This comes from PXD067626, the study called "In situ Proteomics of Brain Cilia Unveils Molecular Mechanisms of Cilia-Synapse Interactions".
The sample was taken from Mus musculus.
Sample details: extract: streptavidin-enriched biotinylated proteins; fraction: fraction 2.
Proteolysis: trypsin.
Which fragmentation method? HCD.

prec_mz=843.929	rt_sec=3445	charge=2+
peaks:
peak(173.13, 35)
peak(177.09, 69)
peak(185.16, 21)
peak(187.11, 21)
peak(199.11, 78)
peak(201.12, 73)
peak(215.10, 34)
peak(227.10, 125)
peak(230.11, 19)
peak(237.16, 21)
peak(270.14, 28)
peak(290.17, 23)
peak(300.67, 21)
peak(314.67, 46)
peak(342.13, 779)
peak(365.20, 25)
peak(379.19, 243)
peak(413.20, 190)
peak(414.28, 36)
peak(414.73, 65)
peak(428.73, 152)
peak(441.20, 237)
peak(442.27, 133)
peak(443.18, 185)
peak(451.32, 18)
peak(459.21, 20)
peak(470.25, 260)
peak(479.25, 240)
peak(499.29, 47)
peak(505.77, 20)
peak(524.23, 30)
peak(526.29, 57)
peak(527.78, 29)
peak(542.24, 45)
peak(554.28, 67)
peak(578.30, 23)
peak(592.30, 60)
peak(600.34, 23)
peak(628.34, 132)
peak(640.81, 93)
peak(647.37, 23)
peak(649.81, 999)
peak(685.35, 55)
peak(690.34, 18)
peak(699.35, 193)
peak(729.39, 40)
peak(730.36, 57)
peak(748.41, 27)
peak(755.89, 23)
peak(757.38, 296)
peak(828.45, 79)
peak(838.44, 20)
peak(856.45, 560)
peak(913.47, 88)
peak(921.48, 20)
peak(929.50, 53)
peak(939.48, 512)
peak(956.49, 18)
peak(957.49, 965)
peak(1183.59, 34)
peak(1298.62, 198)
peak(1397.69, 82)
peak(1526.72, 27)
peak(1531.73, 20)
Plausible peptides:
#1 (+304.21)-HGEEVTPEDVLSA (confident)
Chemical formula: C66[13C]7H116N16[15N]2O27 | Bonds covered: 11 of 12 | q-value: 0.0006 | Peptide ends: one end was not made by the enzyme | Order not shown by the fragments: S12-A13
Peaks accounted for:
mz,ion
177.09,y_2
290.17,y_3
730.36,y_7
442.27,b_1
499.29,b_2
628.34,b_3
757.38,b_4
856.45,b_5
957.49,b_6
479.25,b_6²⁺
527.78,b_7²⁺
1183.59,b_8
592.30,b_8²⁺
1298.62,b_9
649.81,b_9²⁺
1397.69,b_10
699.35,b_10²⁺
755.89,b_11²⁺
838.44,b_5-H2O
939.48,b_6-H2O
470.25,b_6-H2O²⁺
640.81,b_9-H2O²⁺
690.34,b_10-H2O²⁺
414.28,a_1
600.34,a_3
729.39,a_4
828.45,a_5
929.50,a_6
173.13,internal VT-CO
187.11,internal DV-CO
199.11,internal TP
201.12,internal VT
215.10,internal DV
227.10,internal PE
342.13,internal PED
441.20,internal PEDV
443.18,internal TPED
459.21,internal EEVT
554.28,internal PEDVL